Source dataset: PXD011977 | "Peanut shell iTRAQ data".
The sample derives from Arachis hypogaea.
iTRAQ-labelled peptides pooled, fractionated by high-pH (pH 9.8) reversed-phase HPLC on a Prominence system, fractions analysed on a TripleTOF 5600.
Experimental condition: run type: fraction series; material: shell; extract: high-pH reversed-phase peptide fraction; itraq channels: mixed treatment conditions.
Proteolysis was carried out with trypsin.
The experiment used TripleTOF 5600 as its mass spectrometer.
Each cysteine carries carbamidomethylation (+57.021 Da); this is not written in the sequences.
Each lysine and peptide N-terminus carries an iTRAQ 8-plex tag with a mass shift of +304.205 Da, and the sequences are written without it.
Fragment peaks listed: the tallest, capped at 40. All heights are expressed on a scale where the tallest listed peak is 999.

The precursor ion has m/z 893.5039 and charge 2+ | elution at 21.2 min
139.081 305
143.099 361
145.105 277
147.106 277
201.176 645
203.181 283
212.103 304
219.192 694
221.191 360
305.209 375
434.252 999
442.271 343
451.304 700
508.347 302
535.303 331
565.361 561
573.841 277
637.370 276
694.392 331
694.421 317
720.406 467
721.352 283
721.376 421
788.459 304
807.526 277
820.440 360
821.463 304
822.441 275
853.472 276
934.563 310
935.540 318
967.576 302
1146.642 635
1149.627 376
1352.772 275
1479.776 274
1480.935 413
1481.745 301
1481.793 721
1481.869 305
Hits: {"ETWVLTDEGK": "99%"}
Mods: only the fixed ones
Elemental formula: C66[13C]14H128N18[15N]2O25
Bond coverage: 7 of 9
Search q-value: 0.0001
Order not shown by the fragments: T6-D7, G9-K10
Fragment matches:
139.081 305 ?
143.099 361 ?
145.105 277 ?
147.106 277 ?
201.176 645 ?
203.181 283 ?
212.103 304 ?
219.192 694 ?
221.191 360 ?
305.209 375 whole tag
434.252 999 b1
442.271 343 ?
451.304 700 ?
508.347 302 y2
535.303 331 b2
565.361 561 ?
573.841 277 ?
637.370 276 y3
694.392 331 ?
694.421 317 ?
720.406 467 ?
721.352 283 ?
721.376 421 b3
788.459 304 ?
807.526 277 ?
820.440 360 b4
821.463 304 ?
822.441 275 ?
853.472 276 y5
934.563 310 ?
935.540 318 ?
967.576 302 ?
1146.642 635 ?
1149.627 376 b7
1352.772 275 ?
1479.776 274 ?
1480.935 413 ?
1481.745 301 ?
1481.793 721 ?
1481.869 305 ?